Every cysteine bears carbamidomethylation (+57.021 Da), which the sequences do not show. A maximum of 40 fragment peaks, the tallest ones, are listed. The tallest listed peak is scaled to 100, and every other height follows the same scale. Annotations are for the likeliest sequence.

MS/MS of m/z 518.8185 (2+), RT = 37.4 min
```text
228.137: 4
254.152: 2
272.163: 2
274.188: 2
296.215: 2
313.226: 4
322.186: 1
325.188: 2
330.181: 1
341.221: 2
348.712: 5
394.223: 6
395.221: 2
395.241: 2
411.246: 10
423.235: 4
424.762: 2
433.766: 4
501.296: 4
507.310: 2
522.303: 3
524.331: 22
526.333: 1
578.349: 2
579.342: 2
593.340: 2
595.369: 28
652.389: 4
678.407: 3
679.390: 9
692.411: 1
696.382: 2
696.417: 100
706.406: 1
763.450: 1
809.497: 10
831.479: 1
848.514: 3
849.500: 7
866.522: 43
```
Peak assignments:
y2: 274.188
y3: 411.246
y4: 524.331
y5: 595.369
y6: 696.417
y6^2+: 348.712
y7: 809.497
y8: 866.522
y8^2+: 433.766
b3: 228.137
b4: 341.221
b8: 763.450
y3-NH3: 394.223
y4-NH3: 507.310
y5-NH3: 578.349
y6-H2O: 678.407
y6-NH3: 679.390
y8-H2O: 848.514
y8-NH3: 849.500
y8-H2O^2+: 424.762
a4: 313.226
internal-GIT-H2O: 254.152
internal-GIT: 272.163
internal-ALH: 322.186
internal-TALH: 423.235
Leading candidate: GLGITALHVR
Assignment confidence: almost certain, 99%
Modifications: none; Monoisotopic mass: 1035.6189 Da; Precursor mass error: +3.4 ppm; Share of listed intensity explained: 90%; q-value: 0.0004; Measured neutral mass: 1035.622 Da; Order not shown by the fragments: G1-L2, V9-R10

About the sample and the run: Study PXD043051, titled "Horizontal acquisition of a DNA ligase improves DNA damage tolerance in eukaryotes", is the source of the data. Sampled organism(s): Adineta vaga. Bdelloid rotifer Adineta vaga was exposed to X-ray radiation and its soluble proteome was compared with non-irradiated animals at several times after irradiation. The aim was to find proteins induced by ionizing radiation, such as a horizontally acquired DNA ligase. The sample: material: whole animal soluble protein extract. The protein sample was treated with trypsin for digestion. Measured on timsTOF Pro.